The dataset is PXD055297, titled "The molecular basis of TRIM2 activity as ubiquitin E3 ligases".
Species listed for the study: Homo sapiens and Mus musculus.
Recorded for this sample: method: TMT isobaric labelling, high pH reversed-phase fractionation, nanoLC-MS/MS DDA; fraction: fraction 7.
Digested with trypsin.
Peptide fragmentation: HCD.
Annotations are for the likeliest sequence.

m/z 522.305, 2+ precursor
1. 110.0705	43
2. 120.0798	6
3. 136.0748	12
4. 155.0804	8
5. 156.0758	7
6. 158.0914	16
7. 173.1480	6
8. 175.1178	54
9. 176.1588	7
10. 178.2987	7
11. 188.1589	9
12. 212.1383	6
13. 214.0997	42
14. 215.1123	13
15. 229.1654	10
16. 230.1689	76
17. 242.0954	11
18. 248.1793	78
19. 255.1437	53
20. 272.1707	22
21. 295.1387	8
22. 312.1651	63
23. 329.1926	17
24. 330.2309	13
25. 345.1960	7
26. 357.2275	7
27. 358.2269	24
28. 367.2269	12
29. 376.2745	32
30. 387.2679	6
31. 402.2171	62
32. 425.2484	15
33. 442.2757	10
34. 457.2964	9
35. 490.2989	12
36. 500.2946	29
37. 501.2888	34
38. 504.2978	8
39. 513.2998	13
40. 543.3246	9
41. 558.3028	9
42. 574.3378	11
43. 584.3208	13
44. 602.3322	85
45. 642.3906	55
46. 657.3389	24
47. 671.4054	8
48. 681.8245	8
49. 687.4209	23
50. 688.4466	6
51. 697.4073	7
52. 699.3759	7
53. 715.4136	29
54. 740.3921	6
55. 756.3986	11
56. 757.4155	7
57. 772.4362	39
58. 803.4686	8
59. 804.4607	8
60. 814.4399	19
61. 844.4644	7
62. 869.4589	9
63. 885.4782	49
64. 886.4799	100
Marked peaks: {"602.33": "b4", "230.17": "whole tag", "312.17": "y3-NH3", "402.22": "b2", "642.39": "y6", "175.12": "y1", "255.14": "y2-NH3", "772.44": "b6", "501.29": "b3", "715.41": "b5", "687.42": "a5", "272.17": "y2", "329.19": "y3", "158.09": "y1-NH3", "425.25": "y4-NH3", "584.32": "b4-H2O", "513.30": "precursor-H2O++", "574.34": "a4", "442.28": "y4", "543.32": "y5", "155.08": "internal-GP", "697.41": "b5-H2O", "757.42": "y7", "740.39": "y7-NH3"}
What it could be:
* (tmt)-GDVTIGPR (prob. 99%)
Mods: a TMT 6/10/11-plex tag on the N-terminus; Chemical formula: C42[13C]4H79N12[15N]O14; Calculated monoisotopic mass: 1042.5974 Da; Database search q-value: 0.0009; Residues the ladder does not order: none